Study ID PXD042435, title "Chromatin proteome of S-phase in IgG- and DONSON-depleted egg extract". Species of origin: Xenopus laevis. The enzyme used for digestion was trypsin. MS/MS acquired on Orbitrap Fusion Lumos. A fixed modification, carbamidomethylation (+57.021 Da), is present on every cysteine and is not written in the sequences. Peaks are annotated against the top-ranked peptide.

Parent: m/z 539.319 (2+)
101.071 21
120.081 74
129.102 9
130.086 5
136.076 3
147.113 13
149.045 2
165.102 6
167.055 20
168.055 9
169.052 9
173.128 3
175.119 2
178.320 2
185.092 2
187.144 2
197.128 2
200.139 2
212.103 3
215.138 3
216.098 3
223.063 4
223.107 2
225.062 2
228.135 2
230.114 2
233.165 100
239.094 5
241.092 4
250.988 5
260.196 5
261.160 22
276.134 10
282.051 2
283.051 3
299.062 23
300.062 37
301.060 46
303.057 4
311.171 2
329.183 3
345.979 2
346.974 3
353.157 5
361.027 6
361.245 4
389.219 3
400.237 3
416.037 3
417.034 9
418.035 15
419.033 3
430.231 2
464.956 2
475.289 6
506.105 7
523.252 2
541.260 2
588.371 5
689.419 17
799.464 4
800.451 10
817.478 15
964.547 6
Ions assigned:
mz,ion
101.07,imm. Q
120.08,imm. F
129.10,y1-H2O
130.09,y1-NH3
147.11,y1
187.14,int(TL-CO)
197.13,int(TL-H2O)
200.14,int(LN-CO)
212.10,int(QT-H2O)
215.14,int(TL)
216.10,int(NT)
228.14,int(LN)
230.11,int(QT)
233.17,a2
260.20,y2
261.16,b2
276.13,int(FQ)
311.17,int(TLN-H2O)
329.18,int(TLN)
361.25,y3
389.22,b3
400.24,y7-H2O^2+
430.23,int(TLNT)
475.29,y4
588.37,y5
689.42,y6
799.46,y7-H2O
800.45,y7-NH3
817.48,y7
964.55,y8
Candidates, best first:
1) LFQTLNTIK: almost certain, 99%
PTMs: none | Chemical formula: C50H84N12O14 | Matched intensity: 59% | Cleavages seen: 8 of 8 | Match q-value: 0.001 | Precursor neutral mass: 1076.623 Da | Stretches of unproven order: none